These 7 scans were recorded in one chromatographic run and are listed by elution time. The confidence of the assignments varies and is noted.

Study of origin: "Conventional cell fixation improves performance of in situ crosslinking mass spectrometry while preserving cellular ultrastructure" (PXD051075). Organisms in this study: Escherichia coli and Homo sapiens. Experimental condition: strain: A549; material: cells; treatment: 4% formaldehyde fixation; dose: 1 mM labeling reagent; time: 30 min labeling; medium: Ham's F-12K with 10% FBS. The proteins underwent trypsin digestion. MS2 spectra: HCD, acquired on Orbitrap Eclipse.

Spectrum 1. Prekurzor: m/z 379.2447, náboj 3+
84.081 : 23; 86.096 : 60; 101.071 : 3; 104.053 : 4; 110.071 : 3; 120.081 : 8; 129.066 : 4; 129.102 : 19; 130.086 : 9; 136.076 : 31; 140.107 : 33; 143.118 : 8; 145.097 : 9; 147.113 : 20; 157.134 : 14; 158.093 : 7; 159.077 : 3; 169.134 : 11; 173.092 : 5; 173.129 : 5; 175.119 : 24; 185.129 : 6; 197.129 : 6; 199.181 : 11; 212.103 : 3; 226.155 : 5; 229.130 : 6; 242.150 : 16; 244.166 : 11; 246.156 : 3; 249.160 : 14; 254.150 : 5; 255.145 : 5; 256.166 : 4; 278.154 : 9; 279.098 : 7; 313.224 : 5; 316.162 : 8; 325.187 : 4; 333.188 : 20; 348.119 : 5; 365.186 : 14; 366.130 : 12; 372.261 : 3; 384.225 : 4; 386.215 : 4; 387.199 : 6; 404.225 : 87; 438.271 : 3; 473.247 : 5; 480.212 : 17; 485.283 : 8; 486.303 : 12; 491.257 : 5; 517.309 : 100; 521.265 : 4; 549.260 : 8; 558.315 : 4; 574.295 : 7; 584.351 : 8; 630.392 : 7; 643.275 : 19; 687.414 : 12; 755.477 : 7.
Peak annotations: 84.08 K-NH3 immonium | 129.10 y(1)-H2O+ | 130.09 y(1)-NH3+ | 147.11 y(1)+ | 157.13 a(1)+ | 226.16 y(2)-H2O+ | 244.17 y(2)+ | 372.26 y(3)+ | 438.27 b(4)+ | 486.30 b(9)-H2O++ | 755.48 y(7)+
Plausible peptides: {"K[Propionyl]PVGAAK[Propionyl]KPK": "35%", "K[Propionyl]PVGAAKK[Propionyl]PK": "5%"}

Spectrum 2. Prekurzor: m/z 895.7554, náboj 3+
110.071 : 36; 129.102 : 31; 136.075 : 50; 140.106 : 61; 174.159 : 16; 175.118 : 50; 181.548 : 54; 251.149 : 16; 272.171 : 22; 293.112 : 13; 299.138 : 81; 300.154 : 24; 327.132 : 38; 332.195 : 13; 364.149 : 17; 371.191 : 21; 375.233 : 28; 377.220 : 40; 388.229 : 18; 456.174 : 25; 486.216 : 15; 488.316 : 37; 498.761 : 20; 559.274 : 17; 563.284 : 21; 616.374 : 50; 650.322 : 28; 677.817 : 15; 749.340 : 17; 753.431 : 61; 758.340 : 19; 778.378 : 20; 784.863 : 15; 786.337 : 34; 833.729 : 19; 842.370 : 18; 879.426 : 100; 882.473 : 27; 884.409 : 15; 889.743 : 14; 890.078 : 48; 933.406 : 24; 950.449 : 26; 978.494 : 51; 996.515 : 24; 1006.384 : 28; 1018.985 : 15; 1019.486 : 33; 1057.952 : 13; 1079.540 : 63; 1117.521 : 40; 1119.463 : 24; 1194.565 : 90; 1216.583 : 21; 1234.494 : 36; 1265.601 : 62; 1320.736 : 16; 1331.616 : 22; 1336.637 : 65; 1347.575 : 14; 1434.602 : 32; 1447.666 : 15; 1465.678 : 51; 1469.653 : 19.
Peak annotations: 110.07 H immonium | 136.08 Y immonium | 175.12 y(1)+ | 300.15 int DK[Propionyl] | 332.20 int FK[Propionyl] | 371.19 b(3)+ | 375.23 y(3)+ | 377.22 y(6)++ | 486.22 b(4)+ | 488.32 y(4)+ | 498.76 y(8)++ | 563.28 y(9)++ | 616.37 y(5)+ | 677.82 y(11)++ | 753.43 y(6)+ | 758.34 a(6)+ | 784.86 y(13)++ | 786.34 b(6)+ | 833.73 y(19)+++ | 882.47 y(7)+ | 889.74 precursor-H2O+++ | 890.08 precursor-NH3+++ | 933.41 b(7)+ | 950.45 y(15)++ | 996.52 y(8)+ | 1018.99 y(16)++ | 1019.49 y(16)++ iso1 | 1117.52 b(8)+ | 1216.58 b(9)+ | 1331.62 b(10)+ | 1469.65 y(12)+
Plausible peptides: {"ADK[Propionyl]DYHFK[Propionyl]VDNDENEHQLSLR": "90%"}

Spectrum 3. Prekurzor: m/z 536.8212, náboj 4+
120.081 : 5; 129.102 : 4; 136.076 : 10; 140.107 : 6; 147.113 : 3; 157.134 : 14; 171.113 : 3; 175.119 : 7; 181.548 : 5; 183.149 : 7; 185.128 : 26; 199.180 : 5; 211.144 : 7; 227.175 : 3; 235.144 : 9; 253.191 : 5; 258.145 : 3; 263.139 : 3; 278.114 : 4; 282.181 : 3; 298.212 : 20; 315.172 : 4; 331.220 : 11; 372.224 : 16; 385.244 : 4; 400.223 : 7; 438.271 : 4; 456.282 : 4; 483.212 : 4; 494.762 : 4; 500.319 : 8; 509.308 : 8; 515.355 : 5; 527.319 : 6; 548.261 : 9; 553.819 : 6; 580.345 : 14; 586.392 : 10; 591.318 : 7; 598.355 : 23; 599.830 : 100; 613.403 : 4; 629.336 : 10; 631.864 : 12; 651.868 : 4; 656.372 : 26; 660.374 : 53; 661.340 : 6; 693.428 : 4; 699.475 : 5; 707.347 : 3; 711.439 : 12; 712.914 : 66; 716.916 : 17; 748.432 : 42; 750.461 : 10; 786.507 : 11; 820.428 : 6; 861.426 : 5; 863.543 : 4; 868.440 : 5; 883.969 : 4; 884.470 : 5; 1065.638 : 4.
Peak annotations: 129.10 y(1)-H2O+ | 147.11 y(1)+ | 258.15 y(3)-NH3+ | 298.21 int AIL | 372.22 y(4)+ | 385.24 b(3)+ | 438.27 b(4)-H2O+ | 456.28 b(4)+ | 500.32 y(5)+ | 509.31 b(5)-H2O+ | 527.32 b(5)+ | 553.82 y(10)++ | 580.35 b(6)-H2O+ | 598.36 b(6)+ | 613.40 y(6)+ | 631.86 y(12)++ | 651.87 y(13)-NH3++ | 660.37 y(13)++ | 693.43 b(7)-H2O+ | 711.44 b(7)+ | 716.92 y(14)++ | 750.46 y(7)+ | 863.54 y(8)+
Plausible peptides: {"SK[Propionyl]LAAAILGGVDQIHIKPGAK isolated at M+1": "90%"}

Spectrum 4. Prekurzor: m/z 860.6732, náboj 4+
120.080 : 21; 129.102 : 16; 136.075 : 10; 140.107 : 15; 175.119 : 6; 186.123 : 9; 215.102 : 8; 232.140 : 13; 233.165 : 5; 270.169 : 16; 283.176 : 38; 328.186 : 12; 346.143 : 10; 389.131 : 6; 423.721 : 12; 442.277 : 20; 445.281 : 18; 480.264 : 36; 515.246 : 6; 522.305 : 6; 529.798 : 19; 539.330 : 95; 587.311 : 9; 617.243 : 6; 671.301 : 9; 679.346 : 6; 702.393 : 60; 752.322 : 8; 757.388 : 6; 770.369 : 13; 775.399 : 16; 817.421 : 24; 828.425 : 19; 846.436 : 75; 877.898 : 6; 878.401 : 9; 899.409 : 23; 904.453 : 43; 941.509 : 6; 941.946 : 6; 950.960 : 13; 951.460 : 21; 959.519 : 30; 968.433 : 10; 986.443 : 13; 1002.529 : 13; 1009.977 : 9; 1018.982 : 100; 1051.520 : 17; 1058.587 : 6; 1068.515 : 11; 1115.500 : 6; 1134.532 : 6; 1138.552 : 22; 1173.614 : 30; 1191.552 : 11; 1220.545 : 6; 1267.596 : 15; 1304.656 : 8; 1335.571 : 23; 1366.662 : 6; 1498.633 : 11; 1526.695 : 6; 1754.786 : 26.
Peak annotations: 120.08 F immonium | 136.08 Y immonium | 175.12 y(1)+ | 186.12 int GK | 215.10 int VD | 232.14 y(2)+ | 233.17 a(2)+ | 270.17 y(5)++ | 283.18 int PGK | 328.19 int IVD | 346.14 int VDM | 389.13 int PMC[Carbamidomethyl] | 423.72 b(8)++ | 442.28 y(4)+ | 445.28 b(3)+ | 480.26 b(9)++ | 522.31 y(5)-NH3+ | 529.80 b(10)++ | 539.33 y(5)+ | 587.31 b(11)++ | 617.24 int PMC[Carbamidomethyl]VE | 671.30 int PGKPMC[Carbamidomethyl] | 702.39 y(6)+ | 757.39 b(7)-H2O+ | 775.40 b(7)+ | 817.42 y(7)+ | 828.43 b(8)-H2O+ | 846.44 b(8)+ | 877.90 y(15)++ | 878.40 y(15)++ iso1 | 904.45 y(8)+ | 941.51 b(9)-H2O+ | 941.95 y(16)++ | 959.52 b(9)+ | 1009.98 y(18)-H2O++ | 1018.98 y(18)++ | 1051.52 y(9)+ | 1058.59 b(10)+ | 1068.52 y(19)++ | 1138.55 y(10)+ | 1173.61 b(11)+ | 1191.55 y(21)++ | 1267.60 y(11)+ | 1304.66 b(12)+ | 1366.66 y(12)+ | 1526.70 y(13)+ | 1754.79 y(15)+
Plausible peptides: {"FLK[Propionyl]SGDAAIVDMVPGKPMC[Carbamidomethyl]VESFSDYPPLGR": "25%"}

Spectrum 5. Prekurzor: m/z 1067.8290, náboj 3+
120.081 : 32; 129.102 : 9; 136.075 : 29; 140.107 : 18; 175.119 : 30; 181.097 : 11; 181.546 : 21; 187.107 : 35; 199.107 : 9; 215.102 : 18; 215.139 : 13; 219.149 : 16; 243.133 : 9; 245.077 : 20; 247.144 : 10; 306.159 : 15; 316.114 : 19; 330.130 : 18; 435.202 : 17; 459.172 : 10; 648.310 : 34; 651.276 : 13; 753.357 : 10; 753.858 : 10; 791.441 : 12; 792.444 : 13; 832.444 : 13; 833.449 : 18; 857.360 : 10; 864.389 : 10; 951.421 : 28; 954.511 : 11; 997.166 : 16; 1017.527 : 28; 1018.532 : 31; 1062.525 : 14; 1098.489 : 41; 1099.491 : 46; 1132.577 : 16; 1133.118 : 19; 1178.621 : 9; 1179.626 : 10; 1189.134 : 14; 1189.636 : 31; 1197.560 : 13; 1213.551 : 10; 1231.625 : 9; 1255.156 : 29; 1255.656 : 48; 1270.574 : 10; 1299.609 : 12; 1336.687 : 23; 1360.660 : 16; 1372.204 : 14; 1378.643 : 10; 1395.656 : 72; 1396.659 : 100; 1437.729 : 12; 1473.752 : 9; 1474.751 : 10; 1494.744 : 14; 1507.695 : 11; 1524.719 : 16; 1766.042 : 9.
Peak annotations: 120.08 F immonium | 136.08 Y immonium | 175.12 y(1)+ | 215.14 a(2)+ | 243.13 b(2)+ | 306.16 y(2)+ | 435.20 y(3)+ | 651.28 y(5)+ | 753.36 y(13)-H2O++ | 753.86 y(13)-H2O++ iso1 | 857.36 b(8)+ | 864.39 y(7)+ | 951.42 y(8)+ | 1098.49 y(9)+ | 1099.49 y(9)+ iso1 | 1197.56 y(10)+ | 1395.66 y(12)+ | 1396.66 y(12)+ iso1
Plausible peptides: {"LEC[Carbamidomethyl]GGGPWGNK[Propionyl]GYFVQPTVFSNVTDEMR": "35%"}

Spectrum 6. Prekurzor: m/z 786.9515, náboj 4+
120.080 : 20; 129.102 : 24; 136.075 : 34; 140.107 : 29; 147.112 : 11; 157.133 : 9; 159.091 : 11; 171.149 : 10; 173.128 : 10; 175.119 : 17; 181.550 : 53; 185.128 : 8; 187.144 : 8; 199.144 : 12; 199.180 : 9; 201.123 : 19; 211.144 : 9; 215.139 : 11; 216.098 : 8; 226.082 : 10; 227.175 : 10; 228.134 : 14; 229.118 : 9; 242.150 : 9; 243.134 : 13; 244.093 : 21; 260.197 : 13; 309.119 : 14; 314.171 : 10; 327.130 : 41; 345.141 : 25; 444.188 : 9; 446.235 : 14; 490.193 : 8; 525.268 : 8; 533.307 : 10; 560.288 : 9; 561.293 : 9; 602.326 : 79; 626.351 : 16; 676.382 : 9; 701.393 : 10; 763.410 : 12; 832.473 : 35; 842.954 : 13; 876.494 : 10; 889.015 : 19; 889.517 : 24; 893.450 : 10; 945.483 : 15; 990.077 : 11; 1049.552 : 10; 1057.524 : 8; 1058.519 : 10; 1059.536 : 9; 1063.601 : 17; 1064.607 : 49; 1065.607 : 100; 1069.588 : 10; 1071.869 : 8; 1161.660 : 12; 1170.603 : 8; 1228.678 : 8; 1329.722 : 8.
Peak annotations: 129.10 y(1)-H2O+ | 147.11 y(1)+ | 171.15 a(2)+ | 187.14 y(3)++ | 199.14 b(2)+ | 260.20 y(2)+ | 626.35 b(11)-H2O++ | 676.38 b(12)-NH3++ | 832.47 y(17)++ | 889.02 y(18)++ | 889.52 y(18)++ iso1 | 1069.59 b(9)+
Plausible peptides: {"VVLKSK[Propionyl]DDQVTVIGAGVTLHEALAAAELLK": "20%", "VVLK[Propionyl]SKDDQVTVIGAGVTLHEALAAAELLK": "20%"}

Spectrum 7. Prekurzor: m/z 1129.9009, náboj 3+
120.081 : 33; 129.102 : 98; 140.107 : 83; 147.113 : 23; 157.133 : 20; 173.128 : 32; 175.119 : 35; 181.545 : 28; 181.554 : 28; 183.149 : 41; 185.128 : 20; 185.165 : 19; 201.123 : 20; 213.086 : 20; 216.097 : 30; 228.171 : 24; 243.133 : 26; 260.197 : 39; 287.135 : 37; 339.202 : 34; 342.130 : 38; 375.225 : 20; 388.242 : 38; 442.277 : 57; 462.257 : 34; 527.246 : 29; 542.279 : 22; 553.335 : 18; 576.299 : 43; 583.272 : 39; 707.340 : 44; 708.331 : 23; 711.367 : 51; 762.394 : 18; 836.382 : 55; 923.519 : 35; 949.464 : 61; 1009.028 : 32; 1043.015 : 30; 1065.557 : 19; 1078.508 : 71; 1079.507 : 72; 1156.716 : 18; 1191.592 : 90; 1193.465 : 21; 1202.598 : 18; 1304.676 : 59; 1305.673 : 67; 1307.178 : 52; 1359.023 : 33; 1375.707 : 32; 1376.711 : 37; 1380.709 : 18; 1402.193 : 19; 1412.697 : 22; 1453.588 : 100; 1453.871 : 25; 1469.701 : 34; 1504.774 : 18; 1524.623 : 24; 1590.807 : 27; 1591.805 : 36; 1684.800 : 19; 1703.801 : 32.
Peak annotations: 120.08 F immonium | 129.10 y(1)-H2O+ | 147.11 y(1)+ | 185.17 a(2)+ | 260.20 y(2)+ | 287.14 int SQA | 342.13 int PDE | 375.23 y(3)+ | 462.26 y(4)+ | 527.25 int EK[Carbamidomethyl]PD | 576.30 y(5)+ | 707.34 y(6)+ | 836.38 y(7)+ | 949.46 y(8)+ | 1078.51 y(9)+ | 1079.51 y(9)+ iso1 | 1191.59 y(10)+ | 1304.68 y(11)+ | 1305.67 y(11)+ iso1 | 1375.71 y(12)+ | 1376.71 y(12)+ iso1 | 1590.81 y(14)+ | 1591.81 y(14)+ iso1
Plausible peptides: {"IVKPNGEK[Carbamidomethyl]PDEFESGISQALLELEMNSDLK": "35%", "IVK[Carbamidomethyl]PNGEKPDEFESGISQALLELEMNSDLK": "30%"}